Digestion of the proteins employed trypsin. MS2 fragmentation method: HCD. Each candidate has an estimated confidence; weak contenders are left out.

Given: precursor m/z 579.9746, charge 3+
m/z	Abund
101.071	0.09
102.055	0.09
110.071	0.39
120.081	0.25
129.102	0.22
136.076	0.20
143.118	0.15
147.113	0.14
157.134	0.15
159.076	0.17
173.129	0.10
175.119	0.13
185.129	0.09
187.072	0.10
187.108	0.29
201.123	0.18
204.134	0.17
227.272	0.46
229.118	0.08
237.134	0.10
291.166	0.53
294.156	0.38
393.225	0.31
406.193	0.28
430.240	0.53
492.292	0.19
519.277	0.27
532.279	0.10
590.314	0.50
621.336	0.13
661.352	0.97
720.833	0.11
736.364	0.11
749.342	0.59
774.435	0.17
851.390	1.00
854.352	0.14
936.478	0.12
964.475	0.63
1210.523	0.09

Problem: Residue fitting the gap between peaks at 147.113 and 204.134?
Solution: A difference of 57.021 is observed; it matches glycine (G), residue mass 57.021.

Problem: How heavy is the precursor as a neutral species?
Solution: It is 1736.902 Da, since (m/z − 1.00728) × 3 gives that value.

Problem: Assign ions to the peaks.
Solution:
* 147.113 = y1
* 204.134 = y2
* 291.166 = y3
* 406.193 = y4
* 519.277 = y5
* 590.314 = y6
* 661.352 = y7
* 774.435 = y8
* 294.156 = b3
* 393.225 = b4
* 492.292 = b5
* 621.336 = b6
* 736.364 = b7
* 851.390 = b8
* 964.475 = b9
* 187.108 = y2-NH3
* 129.102 = a2
* 936.478 = a9
* 157.134 = int(LA-CO)
* 185.129 = int(LA)
* 201.123 = int(VE-CO)
* 229.118 = int(VE)
* 237.134 = int(VH)
* 102.055 = E immonium
* 110.071 = H immonium

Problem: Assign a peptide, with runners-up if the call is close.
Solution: GVHVVEDDLLAALDSGK
Confidence: 0.99

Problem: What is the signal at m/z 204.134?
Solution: Assignment for m/z 204.134: y2, i.e. the last 2 residues (GK), charge 1+.

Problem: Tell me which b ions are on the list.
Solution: b3, b4, b5, b6, b7, b8 and b9.

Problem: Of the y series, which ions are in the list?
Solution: y1, y2, y3, y4, y5, y6, y7 and y8.